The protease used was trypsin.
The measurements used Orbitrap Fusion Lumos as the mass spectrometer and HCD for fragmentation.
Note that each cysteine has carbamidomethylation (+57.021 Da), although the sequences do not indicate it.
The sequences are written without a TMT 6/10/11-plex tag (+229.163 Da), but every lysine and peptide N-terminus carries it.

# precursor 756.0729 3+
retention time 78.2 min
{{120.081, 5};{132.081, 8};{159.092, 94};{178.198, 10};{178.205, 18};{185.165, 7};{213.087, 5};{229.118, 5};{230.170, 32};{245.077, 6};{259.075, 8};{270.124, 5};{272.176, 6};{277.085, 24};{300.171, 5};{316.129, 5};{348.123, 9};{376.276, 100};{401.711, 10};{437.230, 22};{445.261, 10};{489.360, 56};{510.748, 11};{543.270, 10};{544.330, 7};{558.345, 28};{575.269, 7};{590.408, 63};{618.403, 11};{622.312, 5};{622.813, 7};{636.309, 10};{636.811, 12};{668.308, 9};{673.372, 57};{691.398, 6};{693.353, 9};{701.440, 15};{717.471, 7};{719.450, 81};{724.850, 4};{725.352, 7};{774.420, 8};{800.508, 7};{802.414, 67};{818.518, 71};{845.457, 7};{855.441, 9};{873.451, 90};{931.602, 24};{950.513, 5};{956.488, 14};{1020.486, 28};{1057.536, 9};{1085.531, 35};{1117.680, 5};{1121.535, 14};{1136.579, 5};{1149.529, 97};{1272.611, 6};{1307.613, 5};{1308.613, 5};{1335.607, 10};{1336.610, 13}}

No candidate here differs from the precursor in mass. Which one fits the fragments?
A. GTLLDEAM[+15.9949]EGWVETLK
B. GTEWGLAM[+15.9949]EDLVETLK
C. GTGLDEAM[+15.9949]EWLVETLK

Option C: GTGLDEAM[+15.9949]EWLVETLK. How many b and y ions match? 5 for A, 8 for B and 15 for C.

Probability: 0.99
Peak annotations: [(376.28, "y1"), (489.36, "y2"), (590.41, "y3"), (719.45, "y4"), (818.52, "y5"), (931.60, "y6"), (1117.68, "y7"), (445.26, "b3"), (558.35, "b4"), (673.37, "b5"), (802.41, "b6"), (873.45, "b7"), (1020.49, "b8"), (1149.53, "b9"), (1335.61, "b10"), (701.44, "y4-18"), (800.51, "y5-18"), (855.44, "b7-18"), (956.49, "b8-64"), (1085.53, "b9-64"), (774.42, "a6"), (845.46, "a7"), (1121.54, "a9"), (1307.61, "a10"), (229.12, "int. LD"), (245.08, "int. DE"), (259.08, "int. M[+15.9949]E-18"), (272.18, "int. WL-28"), (277.09, "int. M[+15.9949]E"), (300.17, "int. WL"), (316.13, "int. EW"), (348.12, "int. EAM[+15.9949]"), (159.09, "imm. W"), (230.17, "tag ion"), (1308.61, "a10+i"), (1336.61, "b10+i")]